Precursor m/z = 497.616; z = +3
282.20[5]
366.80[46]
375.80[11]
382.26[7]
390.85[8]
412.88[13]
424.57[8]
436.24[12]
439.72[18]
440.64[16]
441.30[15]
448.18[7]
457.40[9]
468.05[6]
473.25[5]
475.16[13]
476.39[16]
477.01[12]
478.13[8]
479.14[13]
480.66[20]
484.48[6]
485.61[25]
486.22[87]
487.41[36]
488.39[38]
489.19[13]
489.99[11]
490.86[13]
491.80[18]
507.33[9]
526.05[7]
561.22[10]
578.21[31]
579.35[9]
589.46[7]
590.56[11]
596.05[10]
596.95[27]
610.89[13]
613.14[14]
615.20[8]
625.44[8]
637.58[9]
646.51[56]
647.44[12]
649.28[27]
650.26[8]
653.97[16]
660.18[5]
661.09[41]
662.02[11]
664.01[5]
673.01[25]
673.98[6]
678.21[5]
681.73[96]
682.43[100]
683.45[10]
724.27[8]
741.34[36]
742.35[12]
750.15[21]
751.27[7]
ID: KAVAAGDKTAAAAAFK 0.99
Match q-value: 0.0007 | Observed mass: 1489.826 Da | Order not fixed by the main ion series: G6-D7, A13-K16
Peaks accounted for:
681.73: y15++
646.51: y14++
741.34: b8
578.21: y6
596.95: y13++
649.28: y7
673.01: b15++ or y15-H2O++
439.72: y9++
491.80: parent-H2O+++
441.30: b5
613.14: b7
436.24: y4
742.35: b8 iso1
375.80: y8++
561.22: y12++ or y6-NH3
579.35: y6 iso1
507.33: y5
457.40: b10++
650.26: y7 iso1

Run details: The peptides result from digestion with trypsin. The instrument in this experiment was LTQ Orbitrap. Expect fragment mass errors of up to 0.5 m/z.